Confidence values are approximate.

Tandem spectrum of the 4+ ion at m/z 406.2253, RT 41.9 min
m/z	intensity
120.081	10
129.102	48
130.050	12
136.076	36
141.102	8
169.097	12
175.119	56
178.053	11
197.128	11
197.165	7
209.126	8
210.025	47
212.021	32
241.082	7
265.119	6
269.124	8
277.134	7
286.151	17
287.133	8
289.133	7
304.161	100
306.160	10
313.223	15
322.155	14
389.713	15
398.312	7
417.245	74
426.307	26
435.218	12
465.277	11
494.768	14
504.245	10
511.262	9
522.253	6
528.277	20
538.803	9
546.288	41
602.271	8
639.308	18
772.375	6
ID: KALIKEYTEEIER 99%
Elemental formula: C72H120N18O24 | Calculated mass: 1620.8723 Da | Explained intensity: 56% | Bonds covered: 6 of 12 | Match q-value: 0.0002 | From protein: Kinesin-like protein KIF11 (KIF11, P52732) | Position in protein: 372-384 | Protein's organism: Homo sapiens | Measured neutral mass: 1620.872 Da
Annotated peaks: 136.076 = Imm-Y; 175.119 = y(1); 209.126 = y(3)++; 265.119 = YT internal; 286.151 = y(2)-H2O; 287.133 = y(2)-NH3; 304.161 = y(2); 313.223 = b(3); 398.312 = a(4); 417.245 = y(3); 426.307 = b(4); 465.277 = b(8)-H2O++; 522.253 = KEYT internal; 528.277 = y(4)-H2O; 538.803 = b(9)++; 546.288 = y(4)

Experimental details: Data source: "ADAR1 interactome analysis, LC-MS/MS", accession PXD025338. Organism: Homo sapiens. The sample: strain: HEK-293T; material: cells. The digest was prepared with trypsin. Peptides were fragmented with HCD and the spectra were recorded on Q Exactive.